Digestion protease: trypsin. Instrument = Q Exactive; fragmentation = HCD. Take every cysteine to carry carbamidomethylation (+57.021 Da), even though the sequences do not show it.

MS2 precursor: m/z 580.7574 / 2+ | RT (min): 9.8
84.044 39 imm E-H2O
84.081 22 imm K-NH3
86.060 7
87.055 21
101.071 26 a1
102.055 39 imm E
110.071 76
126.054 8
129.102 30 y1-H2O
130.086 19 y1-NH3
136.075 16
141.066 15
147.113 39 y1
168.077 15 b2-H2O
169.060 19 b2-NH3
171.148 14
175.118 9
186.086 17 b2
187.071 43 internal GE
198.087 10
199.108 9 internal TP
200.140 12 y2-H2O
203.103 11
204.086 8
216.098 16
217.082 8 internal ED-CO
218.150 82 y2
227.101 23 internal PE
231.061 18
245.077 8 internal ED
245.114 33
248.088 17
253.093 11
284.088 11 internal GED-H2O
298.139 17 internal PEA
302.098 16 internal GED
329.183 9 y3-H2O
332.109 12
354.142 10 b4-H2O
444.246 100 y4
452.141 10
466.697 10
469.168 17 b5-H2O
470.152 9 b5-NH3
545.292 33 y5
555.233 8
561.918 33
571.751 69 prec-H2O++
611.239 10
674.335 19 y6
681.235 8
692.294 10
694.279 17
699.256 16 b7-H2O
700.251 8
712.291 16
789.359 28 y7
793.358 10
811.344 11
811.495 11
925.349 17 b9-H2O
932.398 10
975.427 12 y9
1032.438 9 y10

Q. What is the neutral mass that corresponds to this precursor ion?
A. (m/z − 1.00728) × 2 = 1159.500 Da.

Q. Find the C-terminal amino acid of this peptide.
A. Lysine, i.e. K.

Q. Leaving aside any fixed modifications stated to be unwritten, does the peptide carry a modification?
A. No.

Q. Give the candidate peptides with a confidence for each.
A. QGGEDETPEAK
P(correct): 99%

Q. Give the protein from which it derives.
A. RGG repeats nuclear RNA binding protein C (RGGC, Q9LVT8, Arabidopsis thaliana), residues 200 to 210; it is shared, with other genes numbering 1.

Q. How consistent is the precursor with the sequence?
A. Calculated m/z 580.7569 implies an error of +0.8 ppm.